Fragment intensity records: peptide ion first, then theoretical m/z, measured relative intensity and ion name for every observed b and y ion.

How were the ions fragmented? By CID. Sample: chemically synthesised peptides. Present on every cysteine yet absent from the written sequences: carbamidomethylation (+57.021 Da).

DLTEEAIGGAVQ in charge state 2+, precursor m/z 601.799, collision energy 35
229.1183 (2%) "b2"
246.1448 (7%) "y2"
317.1819 (2%) "y3"
330.1660 (2%) "b3"
374.2034 (5%) "y4"
431.2249 (82%) "y5"
459.2086 (3%) "b4"
544.3090 (43%) "y6"
588.2512 (15%) "b5"
615.3461 (18%) "y7"
659.2883 (29%) "b6"
744.3887 (11%) "y8"
772.3723 (100%) "b7"
829.3938 (12%) "b8"
873.4312 (4%) "y9"
886.4153 (5%) "b9"
957.4524 (12%) "b10"
1056.5208 (38%) "b11"

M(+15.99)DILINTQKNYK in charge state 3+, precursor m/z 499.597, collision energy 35
263.0696 (10%) "b2"
376.1537 (16%) "b3"
391.2138 (2%) "y6++"
424.2191 (2%) "y3"
448.2352 (19%) "y7++"
489.2378 (3%) "b4"
504.7773 (11%) "y8++"
552.3140 (6%) "y4"
561.3193 (100%) "y9++"
602.3218 (2%) "b5"
617.8613 (34%) "y10++"
675.8397 (27%) "b11++"
680.3726 (10%) "y5"
781.4203 (3%) "y6"

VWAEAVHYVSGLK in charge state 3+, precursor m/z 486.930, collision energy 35
286.1550 (16%) "b2"
357.1921 (1%) "b3"
397.2032 (2%) "b7++"
402.2242 (3%) "y7++"
551.7982 (7%) "y10++"
587.3168 (100%) "y11++"
666.3821 (2%) "y6"
680.3564 (42%) "y12++"
803.4410 (2%) "y7"

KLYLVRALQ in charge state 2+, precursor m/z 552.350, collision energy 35
242.1863 (9%) "b2"
244.1530 (2%) "y4++"
260.1605 (7%) "y2"
293.6872 (1%) "y5++"
387.2552 (7%) "b6++"
405.2496 (8%) "b3"
422.7738 (4%) "b7++"
479.3158 (40%) "b8++"
487.2987 (15%) "y4"
488.3029 (7%) "y8++"
518.3337 (9%) "b4"
586.3671 (26%) "y5"
617.4021 (6%) "b5"
699.4512 (34%) "y6"
773.5032 (4%) "b6"
844.5403 (11%) "b7"
862.5145 (100%) "y7"
957.6244 (36%) "b8"
975.5986 (60%) "y8"

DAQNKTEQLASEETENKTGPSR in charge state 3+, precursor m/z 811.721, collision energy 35
315.1299 (2%) "b3"
359.2037 (4%) "y3"
380.2090 (4%) "y7++"
416.2252 (14%) "y4"
429.1729 (3%) "b4"
444.7303 (1%) "y8++"
495.2542 (7%) "y9++"
514.7540 (2%) "b9++"
517.2729 (26%) "y5"
550.2725 (3%) "b10++"
557.2678 (3%) "b5"
559.7755 (7%) "y10++"
624.2968 (3%) "y11++"
645.3679 (6%) "y6"
658.3155 (6%) "b6"
667.8127 (15%) "y12++"
703.3313 (14%) "y13++"
722.8312 (2%) "b13++"
759.4108 (23%) "y7"
773.3550 (100%) "b14++"
787.3581 (5%) "b7"
823.9026 (6%) "y15++"
888.4534 (26%) "y8"
915.4166 (8%) "b8"
938.9478 (65%) "y17++"
958.9453 (2%) "b17++"
989.5010 (14%) "y9"
1002.9952 (27%) "y18++"
1009.4691 (7%) "b18++"
1028.5007 (6%) "b9"
1037.9799 (2%) "b19++"
1060.0167 (32%) "y19++"
1099.5378 (7%) "b10"
1118.5437 (10%) "y10"
1124.0460 (1%) "y20++"
1186.5698 (2%) "b11"
1247.5862 (4%) "y11"
1315.6124 (2%) "b12"
1334.6183 (8%) "y12"
1405.6554 (4%) "y13"
1444.6550 (2%) "b13"

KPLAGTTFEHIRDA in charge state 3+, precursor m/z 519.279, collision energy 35
226.1550 (1%) "b2"
306.1666 (6%) "y5++"
361.1830 (1%) "y3"
370.6879 (1%) "y6++"
444.2221 (6%) "y7++"
467.2976 (3%) "b5"
473.2556 (2%) "b9++"
474.2671 (6%) "y4"
494.7460 (2%) "y8++"
573.7805 (4%) "y10++"
609.2991 (11%) "y11++"
611.3260 (11%) "y5"
665.8411 (14%) "y12++"
669.3930 (6%) "b7"
714.3675 (100%) "y13++"
740.3686 (5%) "y6"
816.4614 (2%) "b8"
887.4370 (1%) "y7"
945.5040 (1%) "b9"